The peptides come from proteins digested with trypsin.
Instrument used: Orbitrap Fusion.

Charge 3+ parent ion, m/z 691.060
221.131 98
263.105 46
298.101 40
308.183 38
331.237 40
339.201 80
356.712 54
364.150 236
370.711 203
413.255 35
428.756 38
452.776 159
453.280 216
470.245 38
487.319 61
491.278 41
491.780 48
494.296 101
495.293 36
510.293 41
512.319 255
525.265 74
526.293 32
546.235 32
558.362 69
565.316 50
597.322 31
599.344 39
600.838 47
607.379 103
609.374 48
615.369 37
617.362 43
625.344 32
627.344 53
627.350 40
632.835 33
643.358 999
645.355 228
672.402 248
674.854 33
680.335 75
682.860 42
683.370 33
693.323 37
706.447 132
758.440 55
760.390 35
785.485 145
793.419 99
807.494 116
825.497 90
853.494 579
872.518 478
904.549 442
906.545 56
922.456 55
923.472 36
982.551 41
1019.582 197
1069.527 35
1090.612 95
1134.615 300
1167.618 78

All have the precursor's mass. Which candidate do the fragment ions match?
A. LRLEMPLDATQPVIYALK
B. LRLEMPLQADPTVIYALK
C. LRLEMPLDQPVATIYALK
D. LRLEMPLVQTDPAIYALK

Best fit: B
Matched ions (b and y): 9 for A, 18 for B, 8 for C and 7 for D.

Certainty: 99%
Marked peaks:
| m/z | ion |
|---|---|
| 643.358 | b5 |
| 853.494 | b7 |
| 904.549 | y8 |
| 512.319 | b4 |
| 645.355 | int PTVIYA |
| 370.711 | b6^2 |
| 1019.582 | y9 |
| 452.776 | y8^2 |
| 706.447 | y6 |
| 807.494 | y7 |
| 607.379 | y5 |
| 494.296 | y4 |
| 1090.612 | y10 |
| 825.497 | a7 |
| 339.201 | int PLQ |
| 1167.618 | b10 |
| 525.265 | int PLQAD |
| 491.780 | b8^2 M+1 |
| 600.838 | y11-18^2 |
| 491.278 | b8^2 |
| 510.293 | y9^2 |
| 331.237 | y3 |
| 470.245 | int MPLQ |
| 495.293 | b4-17 |
| 632.835 | b11^2 |
| 674.854 | b12-17^2 |
| 683.370 | b12^2 |
| 625.344 | b5-18 |
Another precursor seems to contribute: TFDFSLNAGLGLK (2+), giving b3 364.150, y5 487.319, y6 558.362, y7 672.402, y8 785.485, y9 872.518, y11 1134.615